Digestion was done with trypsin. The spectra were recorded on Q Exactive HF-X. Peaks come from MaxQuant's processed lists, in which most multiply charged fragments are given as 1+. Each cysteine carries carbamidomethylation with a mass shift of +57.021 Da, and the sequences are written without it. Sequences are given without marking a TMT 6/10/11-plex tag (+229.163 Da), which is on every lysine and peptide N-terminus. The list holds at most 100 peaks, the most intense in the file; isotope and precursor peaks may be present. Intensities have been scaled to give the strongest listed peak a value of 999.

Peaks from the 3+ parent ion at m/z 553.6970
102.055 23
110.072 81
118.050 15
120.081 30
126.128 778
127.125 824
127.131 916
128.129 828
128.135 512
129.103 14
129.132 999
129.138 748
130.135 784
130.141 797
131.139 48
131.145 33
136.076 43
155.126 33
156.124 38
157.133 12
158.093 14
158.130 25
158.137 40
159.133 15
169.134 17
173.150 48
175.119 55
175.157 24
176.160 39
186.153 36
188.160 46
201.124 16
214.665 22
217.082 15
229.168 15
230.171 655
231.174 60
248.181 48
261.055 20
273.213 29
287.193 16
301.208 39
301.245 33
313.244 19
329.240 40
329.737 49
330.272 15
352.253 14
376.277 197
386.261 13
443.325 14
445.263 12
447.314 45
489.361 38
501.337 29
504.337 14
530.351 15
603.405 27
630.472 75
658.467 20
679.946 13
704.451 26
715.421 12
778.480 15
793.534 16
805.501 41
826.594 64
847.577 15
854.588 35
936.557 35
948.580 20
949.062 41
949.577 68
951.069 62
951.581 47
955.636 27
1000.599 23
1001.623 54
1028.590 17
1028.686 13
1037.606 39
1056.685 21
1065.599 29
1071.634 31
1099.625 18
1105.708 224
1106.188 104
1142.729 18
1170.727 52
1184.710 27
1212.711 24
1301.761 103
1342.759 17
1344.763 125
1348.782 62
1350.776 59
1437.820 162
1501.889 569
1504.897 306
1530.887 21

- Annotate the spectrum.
  y1 at 376.277; y2 at 489.361; y3 at 603.405; y4 at 704.451; y5 at 805.501; y7 at 1001.623; y8²⁺ at 679.946; b1 at 301.208; b2 at 658.467; b2²⁺ at 329.737; b4 at 854.588; b5 at 955.636; b6 at 1056.685; b7 at 1170.727; a1 at 273.213; a2 at 630.472; a4 at 826.594; a6 at 1028.686; a7 at 1142.729; whole tag at 230.171; reporter at 126.128; reporter at 127.125; reporter at 127.131; reporter at 128.129; reporter at 128.135; reporter at 129.132; reporter at 129.138; reporter at 130.135; reporter at 130.141; reporter at 131.139; reporter at 131.145; whole tag+i at 231.174

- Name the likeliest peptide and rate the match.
  AKPVTTNLK
Reliability: 99%
Other contenders: nothing close

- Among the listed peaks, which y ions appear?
  y1, y2, y3, y4, y5, y7 and y8.

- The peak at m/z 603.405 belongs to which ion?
  mz=603.405; ion=y3; description=the last 3 residues (NLK), charge 1+